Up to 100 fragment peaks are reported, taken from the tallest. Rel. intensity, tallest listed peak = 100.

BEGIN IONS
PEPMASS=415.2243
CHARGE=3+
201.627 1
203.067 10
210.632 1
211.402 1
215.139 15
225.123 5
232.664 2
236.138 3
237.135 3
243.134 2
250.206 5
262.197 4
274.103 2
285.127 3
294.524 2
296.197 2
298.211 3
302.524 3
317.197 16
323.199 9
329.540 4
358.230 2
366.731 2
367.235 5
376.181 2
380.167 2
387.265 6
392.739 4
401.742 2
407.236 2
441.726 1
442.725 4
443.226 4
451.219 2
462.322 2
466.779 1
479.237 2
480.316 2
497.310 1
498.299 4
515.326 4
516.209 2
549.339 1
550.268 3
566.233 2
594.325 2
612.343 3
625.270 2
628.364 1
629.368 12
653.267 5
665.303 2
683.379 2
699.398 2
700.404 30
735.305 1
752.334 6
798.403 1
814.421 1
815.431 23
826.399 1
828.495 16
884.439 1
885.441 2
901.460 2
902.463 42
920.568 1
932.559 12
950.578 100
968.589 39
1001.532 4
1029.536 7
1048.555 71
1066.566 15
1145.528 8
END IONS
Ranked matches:
* ELVSDANQHVK(+4)	99%
Formula: C52H82[2H]4N16O19; Calculated monoisotopic mass: 1242.6506 Da; Precursor error: +0.4 ppm; Share of listed intensity explained: 31%; Bonds covered: 8 of 10; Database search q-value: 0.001; Source protein: Serine/threonine-protein phosphatase 2A 65 kDa regulatory subunit A alpha isoform (PPP2R1A, P30153); Organism: Homo sapiens; Observed mass: 1242.651 Da; Order not shown by the fragments: E1-L2, V10-K11
Labelled peaks:
ion	m/z
y2	250.206
y3	387.265
y4	515.326
y5	629.368
y6	700.404
y7	815.431
y8	902.463
y9	1001.532
b2	243.134
y4-18	497.310
y4-17	498.299
y5-17	612.343
y6-17	683.379
y7-17	798.403
y8-17	885.441
y8-18^2	442.725
y8-17^2	443.226
b2-18	225.123
a2	215.139
internal SDA	274.103
internal NQH	380.167
internal NQHV	479.237

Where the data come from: Sample organism: Homo sapiens. Protease for the digest: trypsin. Spectra were acquired on Q Exactive HF-X. These are deconvoluted peaks, so an ion of higher charge, the precursor included, can appear at its 1+ m/z.